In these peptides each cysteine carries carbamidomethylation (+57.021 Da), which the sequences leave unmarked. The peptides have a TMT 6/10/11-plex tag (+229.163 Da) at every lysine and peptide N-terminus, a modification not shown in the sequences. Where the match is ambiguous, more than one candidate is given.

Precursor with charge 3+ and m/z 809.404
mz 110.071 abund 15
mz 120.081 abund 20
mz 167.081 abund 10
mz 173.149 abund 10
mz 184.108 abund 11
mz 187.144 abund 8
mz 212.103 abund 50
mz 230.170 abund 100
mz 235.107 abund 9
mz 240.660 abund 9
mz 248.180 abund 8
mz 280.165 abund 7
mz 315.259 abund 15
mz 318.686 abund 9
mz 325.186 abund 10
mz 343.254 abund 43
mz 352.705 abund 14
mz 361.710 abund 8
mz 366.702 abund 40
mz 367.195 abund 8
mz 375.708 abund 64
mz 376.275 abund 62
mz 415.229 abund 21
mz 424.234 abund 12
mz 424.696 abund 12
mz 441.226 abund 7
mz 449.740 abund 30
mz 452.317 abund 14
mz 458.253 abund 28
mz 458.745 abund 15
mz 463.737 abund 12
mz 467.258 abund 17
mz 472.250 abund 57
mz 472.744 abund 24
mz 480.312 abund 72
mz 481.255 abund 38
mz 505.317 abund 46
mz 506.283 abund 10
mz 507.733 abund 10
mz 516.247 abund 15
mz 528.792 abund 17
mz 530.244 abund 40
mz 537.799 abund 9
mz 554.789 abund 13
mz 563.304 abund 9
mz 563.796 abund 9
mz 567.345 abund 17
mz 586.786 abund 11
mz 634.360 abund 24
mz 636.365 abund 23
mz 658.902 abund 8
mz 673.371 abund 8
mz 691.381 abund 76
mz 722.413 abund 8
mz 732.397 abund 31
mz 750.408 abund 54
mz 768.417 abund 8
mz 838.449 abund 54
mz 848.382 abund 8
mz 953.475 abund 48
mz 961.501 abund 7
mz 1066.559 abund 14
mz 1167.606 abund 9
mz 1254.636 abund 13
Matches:
1. LHSS[+79.9663]NPNLSTLDFGEEK (prob. 0.95)
Mods: phosphorylation on S4; Formula: C97[13C]8H167N24[15N]2O37P; Calculated monoisotopic mass: 2425.1932 Da; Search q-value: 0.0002; Protein: Oxysterol-binding protein-related protein 3 (OSBPL3, Q9H4L5); Observed mass: 2425.190 Da; Stretches of unproven order: S4-N5, P6-N7
Annotation:
110.071 immonium H
120.081 immonium F
184.108 internal NP-CO
212.103 internal NP
230.170 whole tag
240.660 b2++
315.259 a1
318.686 b4-H3PO4++
325.186 internal PNL
343.254 b1
375.708 b5-H3PO4++
376.275 y1
424.234 b6-H3PO4++
424.696 b5++
452.317 a2
480.312 b2
481.255 b7-H3PO4++
505.317 y2
530.244 b7++
537.799 b8-H3PO4++
567.345 b3
586.786 b8++
634.360 y3
636.365 b4-H3PO4
673.371 y4-H2O
691.381 y4
750.408 b5-H3PO4
838.449 y5
848.382 b5
953.475 y6
961.501 b7-H3PO4
1066.559 y7
1167.606 y8
1254.636 y9

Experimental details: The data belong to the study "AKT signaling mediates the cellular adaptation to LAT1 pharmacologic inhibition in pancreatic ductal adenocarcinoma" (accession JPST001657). The sample was taken from Homo sapiens. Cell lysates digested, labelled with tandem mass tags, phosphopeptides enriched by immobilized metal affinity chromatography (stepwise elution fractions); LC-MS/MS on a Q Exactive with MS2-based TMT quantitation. For digestion, trypsin was used. What were the spectra measured on? Q Exactive.